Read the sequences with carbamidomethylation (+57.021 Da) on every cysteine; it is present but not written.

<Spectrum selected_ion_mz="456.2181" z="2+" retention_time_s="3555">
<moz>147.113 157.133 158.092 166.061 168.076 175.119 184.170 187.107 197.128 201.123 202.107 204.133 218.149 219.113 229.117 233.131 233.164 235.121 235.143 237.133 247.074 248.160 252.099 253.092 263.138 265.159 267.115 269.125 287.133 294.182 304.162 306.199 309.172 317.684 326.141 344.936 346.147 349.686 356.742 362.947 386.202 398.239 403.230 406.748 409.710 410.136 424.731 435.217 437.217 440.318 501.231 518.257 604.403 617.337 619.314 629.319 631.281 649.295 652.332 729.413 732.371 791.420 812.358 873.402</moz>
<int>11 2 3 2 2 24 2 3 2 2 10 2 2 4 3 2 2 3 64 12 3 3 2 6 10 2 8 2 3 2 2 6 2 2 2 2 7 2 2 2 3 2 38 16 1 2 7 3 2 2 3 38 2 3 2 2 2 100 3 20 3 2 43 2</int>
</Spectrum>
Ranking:
- VYMDVER: high
Mods: none; Chemical formula: C39H62N10O13S; Share of listed intensity explained: 65%; Bond coverage: 6 of 6; Precursor neutral mass: 910.422 Da
Fragment ions:
175.12	y1
304.16	y2
403.23	y3
518.26	y4
649.30	y5
812.36	y6
263.14	b2
158.09	y1-NH3
287.13	y2-NH3
386.20	y3-NH3
501.23	y4-NH3
631.28	y5-H2O
235.14	a2
201.12	internal VE-CO
229.12	internal VE
247.07	internal MD
410.14	internal YMD

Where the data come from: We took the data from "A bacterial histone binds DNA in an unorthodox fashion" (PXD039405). Protein digestion was performed with trypsin. Acquired with HCD fragmentation.